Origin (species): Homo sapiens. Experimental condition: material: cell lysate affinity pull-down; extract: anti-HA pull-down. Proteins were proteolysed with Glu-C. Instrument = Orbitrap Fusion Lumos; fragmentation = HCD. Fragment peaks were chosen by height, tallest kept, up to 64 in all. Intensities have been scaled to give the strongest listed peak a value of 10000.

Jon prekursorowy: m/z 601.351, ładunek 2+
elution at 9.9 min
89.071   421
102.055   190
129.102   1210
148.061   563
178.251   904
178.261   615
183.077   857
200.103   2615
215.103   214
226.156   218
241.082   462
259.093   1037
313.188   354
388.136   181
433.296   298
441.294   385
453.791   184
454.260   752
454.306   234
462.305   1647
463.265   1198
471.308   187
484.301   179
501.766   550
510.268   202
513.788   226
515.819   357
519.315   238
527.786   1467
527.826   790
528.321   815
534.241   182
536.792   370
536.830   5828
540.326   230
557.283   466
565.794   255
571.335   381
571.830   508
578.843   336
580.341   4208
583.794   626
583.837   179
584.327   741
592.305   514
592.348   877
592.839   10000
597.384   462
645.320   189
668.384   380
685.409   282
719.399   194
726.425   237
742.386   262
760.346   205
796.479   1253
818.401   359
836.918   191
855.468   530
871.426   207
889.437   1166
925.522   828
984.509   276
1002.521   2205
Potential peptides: {"GVVARRKRME": 0.90}
Monoisotopic mass: 1200.6873 Da
Bonds covered: 3 of 9
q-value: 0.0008
From protein: GTP-binding protein 4 (GTPBP4, Q9BZE4)
Peak identities:
mz,ion
102.055,imm(E)
129.102,a(2)
148.061,y(1)
453.791,b(8)-NH3(2+)
462.305,b(8)(2+)
519.315,b(9)-NH3(2+)
527.826,b(9)(2+)
592.348,p-H2O(2+)
592.839,p-NH3(2+)
719.399,y(5)